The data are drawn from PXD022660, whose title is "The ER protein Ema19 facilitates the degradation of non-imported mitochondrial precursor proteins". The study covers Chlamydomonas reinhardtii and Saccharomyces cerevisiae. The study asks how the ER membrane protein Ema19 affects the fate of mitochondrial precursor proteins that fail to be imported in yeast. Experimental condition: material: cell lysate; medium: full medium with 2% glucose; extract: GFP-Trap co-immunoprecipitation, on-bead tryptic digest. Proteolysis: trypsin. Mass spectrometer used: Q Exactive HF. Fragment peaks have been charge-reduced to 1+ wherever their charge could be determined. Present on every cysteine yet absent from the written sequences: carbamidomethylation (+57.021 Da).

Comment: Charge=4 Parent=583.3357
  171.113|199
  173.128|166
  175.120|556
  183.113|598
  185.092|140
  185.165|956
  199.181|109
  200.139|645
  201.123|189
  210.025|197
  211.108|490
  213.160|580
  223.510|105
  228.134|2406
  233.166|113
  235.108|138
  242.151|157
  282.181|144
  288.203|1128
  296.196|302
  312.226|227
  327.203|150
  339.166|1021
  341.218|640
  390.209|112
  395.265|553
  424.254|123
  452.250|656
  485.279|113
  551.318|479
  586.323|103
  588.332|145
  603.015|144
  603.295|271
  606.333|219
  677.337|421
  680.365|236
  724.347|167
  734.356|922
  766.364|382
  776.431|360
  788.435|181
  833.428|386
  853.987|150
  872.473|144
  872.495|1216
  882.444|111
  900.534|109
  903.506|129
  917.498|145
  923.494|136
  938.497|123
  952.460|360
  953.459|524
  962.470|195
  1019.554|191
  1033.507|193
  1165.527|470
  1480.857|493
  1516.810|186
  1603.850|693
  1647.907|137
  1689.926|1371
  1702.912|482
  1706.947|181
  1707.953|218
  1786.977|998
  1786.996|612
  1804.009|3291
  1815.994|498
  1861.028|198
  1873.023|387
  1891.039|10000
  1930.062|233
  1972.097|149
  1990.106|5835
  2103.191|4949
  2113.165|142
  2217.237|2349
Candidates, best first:
* INLVSPPELRLPEGLREELR (prob. 0.99)
Formula: C103H176N30O31; Calculated mass: 2329.3118 Da; Backbone bonds with an ion: 10 of 19; From protein: Multifunctional protein URA2 (URA2, P07259); Order not fixed by the main ion series: P7-E8, L9-E13, G14-E18
Fragment matches:
1891.039: y16
1990.106: y17
2103.191: y18
1804.009: y15
228.134: b2
2217.237: y19
1689.926: y14-NH3
872.495: y7
288.203: y2
1786.977: y15-NH3
185.165: int(LV-CO)
200.139: a2
341.218: b3
213.160: int(LV)
175.120: y1
1480.857: y12
211.108: b2-NH3
1873.023: y16-H2O
1707.953: y14 iso1
171.113: int(GL)
1706.947: y14
327.203: int(NLV)
853.987: y14++
1972.097: y17-H2O
185.092: int(SP)